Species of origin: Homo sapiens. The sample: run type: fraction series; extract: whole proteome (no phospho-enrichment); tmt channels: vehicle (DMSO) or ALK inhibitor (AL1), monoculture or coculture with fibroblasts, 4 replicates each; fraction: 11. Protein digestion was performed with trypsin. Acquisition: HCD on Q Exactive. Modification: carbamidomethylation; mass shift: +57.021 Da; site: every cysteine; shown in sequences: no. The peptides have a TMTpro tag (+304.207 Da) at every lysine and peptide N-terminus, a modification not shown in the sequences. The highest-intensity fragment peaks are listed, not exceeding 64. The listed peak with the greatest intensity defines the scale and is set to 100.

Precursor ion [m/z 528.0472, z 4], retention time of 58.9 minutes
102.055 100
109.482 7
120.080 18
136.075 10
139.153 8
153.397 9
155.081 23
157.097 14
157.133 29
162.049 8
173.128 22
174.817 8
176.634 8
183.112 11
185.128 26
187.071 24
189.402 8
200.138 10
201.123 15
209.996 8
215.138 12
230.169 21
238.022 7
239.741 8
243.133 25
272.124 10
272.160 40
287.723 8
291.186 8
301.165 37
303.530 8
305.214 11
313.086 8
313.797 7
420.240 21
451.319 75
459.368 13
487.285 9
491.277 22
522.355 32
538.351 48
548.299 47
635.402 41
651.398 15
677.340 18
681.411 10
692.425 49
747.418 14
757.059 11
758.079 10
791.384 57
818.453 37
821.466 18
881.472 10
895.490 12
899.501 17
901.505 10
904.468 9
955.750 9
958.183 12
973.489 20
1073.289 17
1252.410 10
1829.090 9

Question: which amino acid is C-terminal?
K, that is, lysine.

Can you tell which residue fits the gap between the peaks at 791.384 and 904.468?
Observed 113.084, residue mass 113.084, matched to leucine or isoleucine (L/I).

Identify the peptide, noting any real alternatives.
DAGEGGLSLAIEGPSK
Probability correct: 99%

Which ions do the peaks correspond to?
imm E = 102.055, internal-SLA = 272.160, whole tag = 305.214, b1 = 420.240, y1 = 451.319, b2 = 491.277, y2 = 538.351, b3 = 548.299, y3 = 635.402, b4 = 677.340, y4 = 692.425, b6 = 791.384, y5 = 821.466, b7 = 904.468, b8-H2O = 973.489